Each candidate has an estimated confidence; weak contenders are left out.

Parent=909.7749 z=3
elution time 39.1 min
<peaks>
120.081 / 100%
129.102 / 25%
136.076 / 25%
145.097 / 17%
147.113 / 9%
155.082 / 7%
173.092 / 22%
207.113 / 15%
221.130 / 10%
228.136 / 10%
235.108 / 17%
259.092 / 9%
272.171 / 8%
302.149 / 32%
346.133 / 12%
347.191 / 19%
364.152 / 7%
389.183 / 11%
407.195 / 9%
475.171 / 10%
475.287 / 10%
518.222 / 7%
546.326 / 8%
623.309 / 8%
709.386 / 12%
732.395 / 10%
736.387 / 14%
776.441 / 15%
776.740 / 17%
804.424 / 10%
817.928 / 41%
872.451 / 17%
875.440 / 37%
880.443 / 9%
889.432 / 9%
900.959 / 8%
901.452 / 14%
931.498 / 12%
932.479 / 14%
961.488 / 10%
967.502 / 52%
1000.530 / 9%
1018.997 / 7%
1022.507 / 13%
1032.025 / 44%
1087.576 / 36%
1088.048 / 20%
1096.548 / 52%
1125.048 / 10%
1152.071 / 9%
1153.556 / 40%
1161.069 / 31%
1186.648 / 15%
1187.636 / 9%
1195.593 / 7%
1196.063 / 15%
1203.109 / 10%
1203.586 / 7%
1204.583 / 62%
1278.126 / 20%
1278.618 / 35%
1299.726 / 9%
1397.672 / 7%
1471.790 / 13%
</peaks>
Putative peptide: ATFSEEELADYGDLVSKYYAKAEK (prob. 0.99)
Error: +2.4 ppm; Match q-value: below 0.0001; Source protein: Polyribonucleotide nucleotidyltransferase (pnp, F0RB86); Residues: 282-305; Neutral mass: 2726.303 Da
Peak assignments: imm F 120.081, y1-18 129.102, imm Y 136.076, a2 145.097, y1 147.113, b2-18 155.082, b2 173.092, int FS-28 207.113, int FS 235.108, int EE 259.092, b3-18 302.149, y3 347.191, int FSE 364.152, b4-18 389.183, b4 407.195, int SEEE 475.171, y4 475.287, b5-18 518.222, y5 546.326, y6 709.386, y13^2+ 736.387, y14^2+ 817.928, y7 872.451, y15^2+ 875.440, y17^2+ 967.502, y8 1000.530, y18^2+ 1032.025, y9 1087.576, y19-17^2+ 1088.048, y19^2+ 1096.548, y20-18^2+ 1152.071, y20^2+ 1161.069, y10 1186.648, y21-18^2+ 1195.593, y21-17^2+ 1196.063, y21^2+ 1204.583, y22^2+ 1278.126, y22^2+ 13C 1278.618, y11 1299.726, y13 1471.790

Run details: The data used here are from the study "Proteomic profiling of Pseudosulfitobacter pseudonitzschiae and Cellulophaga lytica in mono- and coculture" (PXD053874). The study's record names Cellulophaga lytica and Pseudosulfitobacter pseudonitzschiae. Sample details: material: cells from agar colonies; medium: RMAR agar (1.2% agar). Digested with trypsin. Spectra from Orbitrap Exploris 480, fragmentation method HCD.